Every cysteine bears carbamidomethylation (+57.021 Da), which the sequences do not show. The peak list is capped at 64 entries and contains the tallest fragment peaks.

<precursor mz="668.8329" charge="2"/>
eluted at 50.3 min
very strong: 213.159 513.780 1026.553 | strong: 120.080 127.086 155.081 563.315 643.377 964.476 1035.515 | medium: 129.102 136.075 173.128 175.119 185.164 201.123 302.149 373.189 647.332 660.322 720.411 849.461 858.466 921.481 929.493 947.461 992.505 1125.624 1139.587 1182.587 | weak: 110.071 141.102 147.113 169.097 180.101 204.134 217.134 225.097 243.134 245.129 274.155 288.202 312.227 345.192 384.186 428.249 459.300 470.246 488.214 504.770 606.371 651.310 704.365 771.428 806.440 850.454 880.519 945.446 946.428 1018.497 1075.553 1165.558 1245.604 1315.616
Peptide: GPFADENFK(carb)LR
Confidence in the match: 90%
Runners-up: none in contention
Elemental formula: C60H89N17O18 | Error: -4.4 ppm | Matched intensity: 35% | Cleavages seen: 9 of 10 | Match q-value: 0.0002 | Species: Homo sapiens | Residues the ladder does not order: G1-P2
Fragment matches: 120.080 -> Imm-F; 127.086 -> a2; 155.081 -> b2; 175.119 -> y1; 274.155 -> a3; 288.202 -> y2; 302.149 -> b3; 345.192 -> a4; 373.189 -> b4; 459.300 -> y3; 488.214 -> b5; 606.371 -> y4; 660.322 -> prec-NH3^2; 720.411 -> y5; 849.461 -> y6; 947.461 -> y7-NH3; 964.476 -> y7; 1018.497 -> y8-NH3; 1035.515 -> y8; 1165.558 -> y9-NH3; 1182.587 -> y9

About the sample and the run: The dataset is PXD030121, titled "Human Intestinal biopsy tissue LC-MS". Species sampled: Homo sapiens. Conditions of this sample: material: colon biopsy tissue; clinical group: severe ulcerative colitis; treatment: none (no infliximab history). The protease used was trypsin. Instrument: Orbitrap Exploris 480; fragmentation: HCD.